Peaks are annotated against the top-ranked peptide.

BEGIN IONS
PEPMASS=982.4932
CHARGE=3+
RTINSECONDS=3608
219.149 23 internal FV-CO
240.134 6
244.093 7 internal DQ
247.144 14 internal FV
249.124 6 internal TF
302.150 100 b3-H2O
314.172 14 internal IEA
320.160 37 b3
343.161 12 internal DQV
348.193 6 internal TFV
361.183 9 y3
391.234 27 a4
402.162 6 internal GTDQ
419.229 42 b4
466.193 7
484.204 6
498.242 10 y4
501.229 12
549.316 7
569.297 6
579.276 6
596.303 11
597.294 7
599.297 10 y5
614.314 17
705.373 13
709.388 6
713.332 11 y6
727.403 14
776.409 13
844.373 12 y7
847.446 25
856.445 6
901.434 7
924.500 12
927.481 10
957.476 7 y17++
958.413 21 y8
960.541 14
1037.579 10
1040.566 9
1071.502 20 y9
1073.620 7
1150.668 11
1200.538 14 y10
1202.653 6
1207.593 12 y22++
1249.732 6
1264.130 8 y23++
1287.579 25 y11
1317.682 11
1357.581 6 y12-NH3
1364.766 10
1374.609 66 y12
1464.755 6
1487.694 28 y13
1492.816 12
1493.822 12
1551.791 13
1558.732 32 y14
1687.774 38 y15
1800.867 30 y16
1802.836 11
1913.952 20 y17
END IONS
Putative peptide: ATFVIGTDQVIIEAISSELNMNTHADR
Assignment confidence: confident
Could also be: n/a
Formula: C126H205N35O44S
Error: -0.8 ppm
Intensity explained: 67%
Bond coverage: 18 of 26
Organism: Frankia alni
Precursor neutral mass: 2944.458 Da
Residues whose order the peaks leave open: A1-F3, G6-V10, A25-R27

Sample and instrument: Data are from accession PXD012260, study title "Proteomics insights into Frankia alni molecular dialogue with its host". Sample from Frankia alni ACN14a. Experimental condition: strain: ACN14a. Cleavage enzyme: trypsin. Data acquired on Q Exactive.